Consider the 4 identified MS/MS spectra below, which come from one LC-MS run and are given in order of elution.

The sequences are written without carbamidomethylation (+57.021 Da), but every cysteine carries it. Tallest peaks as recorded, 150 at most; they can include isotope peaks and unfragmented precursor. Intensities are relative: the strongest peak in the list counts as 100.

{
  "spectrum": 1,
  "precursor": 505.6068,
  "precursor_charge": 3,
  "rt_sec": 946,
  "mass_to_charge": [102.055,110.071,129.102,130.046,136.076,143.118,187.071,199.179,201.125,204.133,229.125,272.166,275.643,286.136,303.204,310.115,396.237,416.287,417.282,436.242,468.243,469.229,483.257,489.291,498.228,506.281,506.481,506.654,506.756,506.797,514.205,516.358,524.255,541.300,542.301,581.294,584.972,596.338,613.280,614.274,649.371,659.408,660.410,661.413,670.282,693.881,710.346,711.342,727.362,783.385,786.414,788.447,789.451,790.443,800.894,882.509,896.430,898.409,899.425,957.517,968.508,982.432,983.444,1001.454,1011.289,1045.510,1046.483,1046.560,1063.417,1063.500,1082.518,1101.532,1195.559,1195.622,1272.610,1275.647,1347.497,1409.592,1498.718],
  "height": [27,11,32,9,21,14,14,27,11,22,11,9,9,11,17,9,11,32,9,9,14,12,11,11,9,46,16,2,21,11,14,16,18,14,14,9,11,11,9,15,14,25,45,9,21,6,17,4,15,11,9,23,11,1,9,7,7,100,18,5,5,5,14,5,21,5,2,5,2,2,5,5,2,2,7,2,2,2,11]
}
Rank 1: IIENAGEEGSVIVGK
Assignment confidence: 90%
Not ruled out: none found
Labelled peaks: 416.287 -> y4+, 129.102 -> y1-H2O+, 102.055 -> Imm-E, 199.179 -> a2+, 659.408 -> y7+, 788.447 -> y8+, 204.133 -> y2+, 303.204 -> y3+, 710.346 -> b7-NH3+, 727.362 -> b7+, 541.300 -> b5+, 983.444 -> b10-NH3+, 789.451 -> y8+ M+1, 581.294 -> b6-NH3+, 982.432 -> b10-H2O+, 1082.518 -> b11-NH3+

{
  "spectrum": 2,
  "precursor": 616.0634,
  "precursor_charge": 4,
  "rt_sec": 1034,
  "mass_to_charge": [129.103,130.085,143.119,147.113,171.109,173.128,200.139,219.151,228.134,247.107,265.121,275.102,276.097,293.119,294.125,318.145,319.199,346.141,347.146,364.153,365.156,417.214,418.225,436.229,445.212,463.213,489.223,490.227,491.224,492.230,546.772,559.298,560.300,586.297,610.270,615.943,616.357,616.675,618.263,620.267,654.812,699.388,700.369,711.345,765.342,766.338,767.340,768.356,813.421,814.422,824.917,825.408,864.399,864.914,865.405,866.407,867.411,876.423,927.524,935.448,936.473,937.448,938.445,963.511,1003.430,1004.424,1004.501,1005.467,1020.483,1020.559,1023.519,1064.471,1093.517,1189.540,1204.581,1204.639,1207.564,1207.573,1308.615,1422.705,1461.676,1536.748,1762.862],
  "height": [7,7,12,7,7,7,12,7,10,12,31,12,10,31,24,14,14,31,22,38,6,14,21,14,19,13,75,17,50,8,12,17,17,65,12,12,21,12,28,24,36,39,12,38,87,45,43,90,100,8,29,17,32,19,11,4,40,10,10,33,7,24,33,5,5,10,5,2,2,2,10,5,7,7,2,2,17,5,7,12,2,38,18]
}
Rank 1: SRVDQLNLNLTDEQCKEVTAK
Assignment confidence: 99%
Not ruled out: none found
Labelled peaks: 813.421 -> b7+, 586.297 -> b5+, 699.388 -> b6+, 711.345 -> y12++, 654.812 -> y11++, 824.917 -> y14++, 418.225 -> y7++, 1762.862 -> y15+, 1207.564 -> y10+, 319.199 -> y3+, 200.139 -> y2-H2O+, 546.772 -> y9++, 1023.519 -> b9-NH3+, 814.422 -> b7+ M+1, 129.103 -> y1-H2O+, 130.085 -> y1-NH3+, 147.113 -> y1+, 1189.540 -> y10-H2O+, 1308.615 -> y11+, 963.511 -> y8+

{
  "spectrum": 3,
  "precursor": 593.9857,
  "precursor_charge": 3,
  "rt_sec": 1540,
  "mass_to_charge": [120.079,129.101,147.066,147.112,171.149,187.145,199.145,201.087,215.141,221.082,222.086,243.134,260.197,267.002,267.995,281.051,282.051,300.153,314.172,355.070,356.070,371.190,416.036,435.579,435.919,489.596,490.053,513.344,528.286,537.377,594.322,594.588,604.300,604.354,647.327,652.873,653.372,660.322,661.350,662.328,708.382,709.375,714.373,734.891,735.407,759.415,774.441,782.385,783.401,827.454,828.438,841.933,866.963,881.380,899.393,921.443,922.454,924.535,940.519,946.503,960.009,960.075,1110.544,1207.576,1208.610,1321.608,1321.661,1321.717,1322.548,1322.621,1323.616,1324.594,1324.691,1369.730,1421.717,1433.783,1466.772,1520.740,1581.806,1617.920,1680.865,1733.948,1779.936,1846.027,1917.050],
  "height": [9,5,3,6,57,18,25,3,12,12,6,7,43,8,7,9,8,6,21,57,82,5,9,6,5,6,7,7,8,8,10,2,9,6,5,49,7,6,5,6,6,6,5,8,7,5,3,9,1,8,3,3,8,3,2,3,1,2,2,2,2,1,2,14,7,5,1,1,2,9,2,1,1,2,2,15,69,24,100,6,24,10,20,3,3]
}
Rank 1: VVDPFTRKEWFDIK
Assignment confidence: 99%
Not ruled out: none found
Labelled peaks: 1581.806 -> y12+, 1466.772 -> y11+, 171.149 -> a2+, 260.197 -> y2+, 199.145 -> b2+, 1680.865 -> y13+, 1520.740 -> b12+, 314.172 -> b3+, 1779.936 -> p+, 120.079 -> Imm-F, 528.286 -> b9-NH3++, 147.112 -> y1+, 489.596 -> y11+++, 708.382 -> y5+, 759.415 -> internal PFTRKE, 129.101 -> y1-H2O+, 1369.730 -> y10+

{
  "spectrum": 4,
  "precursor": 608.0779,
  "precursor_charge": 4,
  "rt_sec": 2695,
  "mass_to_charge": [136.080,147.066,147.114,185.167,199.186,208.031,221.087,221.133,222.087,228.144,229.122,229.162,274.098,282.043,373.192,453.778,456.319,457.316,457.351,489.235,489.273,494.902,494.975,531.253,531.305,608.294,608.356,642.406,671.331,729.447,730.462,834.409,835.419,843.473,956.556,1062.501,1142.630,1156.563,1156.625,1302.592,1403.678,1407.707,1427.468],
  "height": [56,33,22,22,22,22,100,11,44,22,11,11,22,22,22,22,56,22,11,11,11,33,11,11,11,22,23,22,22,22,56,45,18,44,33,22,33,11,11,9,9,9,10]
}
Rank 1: VLCGSPGYINLLDALNSWPLVK
Assignment confidence: 90%
Not ruled out: none found
Labelled peaks: 456.319 -> y4+, 843.473 -> y7+, 956.556 -> y8+, 1142.630 -> y10+, 147.114 -> y1+, 185.167 -> a2+, 373.192 -> b3+, 642.406 -> y5+, 671.331 -> b7+, 729.447 -> y6+, 1156.563 -> b11-H2O+, 1156.625 -> y21-H2O++

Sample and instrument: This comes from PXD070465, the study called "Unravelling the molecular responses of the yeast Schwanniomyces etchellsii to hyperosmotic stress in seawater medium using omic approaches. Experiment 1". Recorded for this sample: organism: Schwanniomyces etchellsii; strain: CECT 11406; material: yeast cells. Proteins were subjected to digestion with trypsin. Acquired on TripleTOF 6600+.